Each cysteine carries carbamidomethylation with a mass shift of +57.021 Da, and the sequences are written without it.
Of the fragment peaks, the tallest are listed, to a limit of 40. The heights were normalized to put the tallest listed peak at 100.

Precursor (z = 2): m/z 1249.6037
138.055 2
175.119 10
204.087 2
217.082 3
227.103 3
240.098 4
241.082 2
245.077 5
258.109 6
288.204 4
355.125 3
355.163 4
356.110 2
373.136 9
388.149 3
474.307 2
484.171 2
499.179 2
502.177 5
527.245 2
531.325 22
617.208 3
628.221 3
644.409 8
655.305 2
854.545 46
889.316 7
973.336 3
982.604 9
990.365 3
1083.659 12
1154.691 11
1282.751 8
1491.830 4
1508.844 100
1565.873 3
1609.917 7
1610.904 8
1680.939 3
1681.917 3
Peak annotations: 175.12 is y1 +R, 288.20 is y2 +L, 474.31 is y4 +SV, 531.33 is y5 +G, 644.41 is y6 +I, 854.55 is y8 +PL, 982.60 is y9 +Q, 1083.66 is y10 +T, 1154.69 is y11 +A, 1282.75 is y12 +Q, 1508.84 is y14 +PE, 1680.94 is y16 +AT, 245.08 is b2 +DE, 373.14 is b3 +Q, 502.18 is b4 +E, 617.21 is b5 +D, 889.32 is b8 +SNA, 990.37 is b9 +T, 1491.83 is y14-NH3, 355.13 is b3-H2O, 356.11 is b3-NH3, 484.17 is b4-H2O, 973.34 is b9-NH3, 217.08 is a2, 227.10 is internal-PE, 240.10 is internal-EQ-H2O, 258.11 is internal-EQ, 355.16 is internal-PEQ, 388.15 is internal-DSNA, 527.25 is internal-PEQAT, 655.31 is internal-PEQATQ
Suggested sequence: DEQEDSNATPEQATQPLIGSVLR
Estimated confidence: 0.99
Modified residues: none
Molecular formula: C103H168N30O42
Precursor error: -0.2 ppm
Bonds covered: 17 of 22
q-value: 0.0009
Observed mass: 2497.193 Da
Residues the ladder does not order: D1-E2, S6-N7, P10-E11, P16-L17, S20-V21

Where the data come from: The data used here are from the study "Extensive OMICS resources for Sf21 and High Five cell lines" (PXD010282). Species in the dataset: Spodoptera frugiperda and Trichoplusia ni. Experimental condition: strain: Sf21; material: cells; extract: tryptic peptides, high pH reversed-phase prefractionated; method: MaxQuant Andromeda peak list, HCD FTMS. Peptides were generated by digestion with trypsin. These are deconvoluted peaks, so an ion of higher charge, the precursor included, can appear at its 1+ m/z.